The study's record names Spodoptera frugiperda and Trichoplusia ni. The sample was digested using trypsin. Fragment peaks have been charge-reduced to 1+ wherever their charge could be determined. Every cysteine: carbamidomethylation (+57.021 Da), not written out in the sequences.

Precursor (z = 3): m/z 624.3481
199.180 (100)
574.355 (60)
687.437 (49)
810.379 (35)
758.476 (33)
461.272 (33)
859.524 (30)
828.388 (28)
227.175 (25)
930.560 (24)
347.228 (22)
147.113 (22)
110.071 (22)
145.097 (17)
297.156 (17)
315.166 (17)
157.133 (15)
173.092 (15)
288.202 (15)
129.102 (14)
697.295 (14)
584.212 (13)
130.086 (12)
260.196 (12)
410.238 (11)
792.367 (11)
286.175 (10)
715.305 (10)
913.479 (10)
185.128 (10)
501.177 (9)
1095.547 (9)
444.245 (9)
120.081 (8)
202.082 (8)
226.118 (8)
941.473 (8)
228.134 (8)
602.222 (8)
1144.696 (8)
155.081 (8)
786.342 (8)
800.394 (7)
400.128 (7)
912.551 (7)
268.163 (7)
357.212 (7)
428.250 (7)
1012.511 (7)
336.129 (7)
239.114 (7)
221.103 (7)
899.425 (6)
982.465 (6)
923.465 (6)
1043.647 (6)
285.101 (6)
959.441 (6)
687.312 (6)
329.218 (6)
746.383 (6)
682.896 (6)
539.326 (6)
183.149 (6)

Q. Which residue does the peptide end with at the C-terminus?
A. K (lysine).

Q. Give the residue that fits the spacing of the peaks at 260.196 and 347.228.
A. The residue matching the gap of 87.032 is serine (S), residue mass 87.032.

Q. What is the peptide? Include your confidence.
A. LIDM(+15.99)HTTIATAILNSIK
P(correct): 0.99
Lower-ranked matches: none

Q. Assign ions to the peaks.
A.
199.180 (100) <a2>
574.355 (60) <y5>
687.437 (49) <y6>
810.379 (35) <b7-H2O>
758.476 (33) <y7>
461.272 (33) <y4>
859.524 (30) <y8>
828.388 (28) <b7>
227.175 (25) <b2>
930.560 (24) <y9>
347.228 (22) <y3>
147.113 (22) <y1>
110.071 (22) <immonium H>
145.097 (17) <AT-CO internal>
297.156 (17) <LNS-H2O internal>
315.166 (17) <LNS internal>
157.133 (15) <IA-CO internal>
173.092 (15) <AT internal>
288.202 (15) <?>
129.102 (14) <y1-H2O>
697.295 (14) <?>
584.212 (13) <?>
130.086 (12) <y1-NH3>
260.196 (12) <y2>
410.238 (11) <?>
792.367 (11) <?>
286.175 (10) <TIA internal>
715.305 (10) <?>
913.479 (10) <a8>
185.128 (10) <IA internal>
501.177 (9) <DM(+15.99)HT internal>
1095.547 (9) <b10-H2O>
444.245 (9) <y4-NH3>
120.081 (8) <?>
202.082 (8) <NS internal>
226.118 (8) <?>
941.473 (8) <b8>
228.134 (8) <LN internal>
602.222 (8) <?>
1144.696 (8) <y11>
155.081 (8) <AT-H2O internal>
786.342 (8) <?>
800.394 (7) <a7>
400.128 (7) <DM(+15.99)H internal>
912.551 (7) <y9-H2O>
268.163 (7) <TIA-H2O internal>
357.212 (7) <IATA internal>
428.250 (7) <ILNS internal>
1012.511 (7) <b9>
336.129 (7) <?>
239.114 (7) <HT internal>
221.103 (7) <HT-H2O internal>
899.425 (6) <?>
982.465 (6) <?>
923.465 (6) <b8-H2O>
1043.647 (6) <y10>
285.101 (6) <M(+15.99)H internal>
959.441 (6) <?>
687.312 (6) <?>
329.218 (6) <y3-H2O>
746.383 (6) <?>
682.896 (6) <y13-H2O^2+>
539.326 (6) <?>
183.149 (6) <?>